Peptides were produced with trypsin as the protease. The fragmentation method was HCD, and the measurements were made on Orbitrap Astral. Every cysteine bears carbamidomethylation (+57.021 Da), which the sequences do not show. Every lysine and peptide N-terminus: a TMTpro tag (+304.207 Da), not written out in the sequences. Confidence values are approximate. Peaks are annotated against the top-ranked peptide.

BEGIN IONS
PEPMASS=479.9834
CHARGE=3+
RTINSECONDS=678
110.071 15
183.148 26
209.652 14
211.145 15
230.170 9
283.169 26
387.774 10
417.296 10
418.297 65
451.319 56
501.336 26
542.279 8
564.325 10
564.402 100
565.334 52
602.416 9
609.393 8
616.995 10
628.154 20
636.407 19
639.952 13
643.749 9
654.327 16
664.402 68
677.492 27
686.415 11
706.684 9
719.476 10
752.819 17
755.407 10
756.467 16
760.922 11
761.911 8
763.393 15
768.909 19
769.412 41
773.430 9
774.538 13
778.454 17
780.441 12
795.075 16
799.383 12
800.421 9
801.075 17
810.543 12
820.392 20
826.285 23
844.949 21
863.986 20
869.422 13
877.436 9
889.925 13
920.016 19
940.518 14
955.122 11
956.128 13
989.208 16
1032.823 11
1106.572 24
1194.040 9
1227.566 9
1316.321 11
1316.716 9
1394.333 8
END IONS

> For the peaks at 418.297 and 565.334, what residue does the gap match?
That is a gap of 147.037, so it matches methionine (M) with oxidation (residue mass 147.035).

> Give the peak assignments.
451.32 y1 | 564.40 y2 | 677.49 y3 | 774.54 y4 | 387.77 y4(2+) | 418.30 b1 | 565.33 b2 | 664.40 b3 | 501.34 b2-CH4SO | 810.54 b5-CH4SO | 636.41 a3

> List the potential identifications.
LM(+15.99)VPLLK - very strong

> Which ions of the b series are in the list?
b1, b2 and b3.

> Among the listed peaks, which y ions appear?
y1, y2, y3 and y4.

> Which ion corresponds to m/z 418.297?
m/z 418.297 corresponds to b1, i.e. the first residue (L), charge 1+.

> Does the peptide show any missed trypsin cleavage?
The peptide contains none.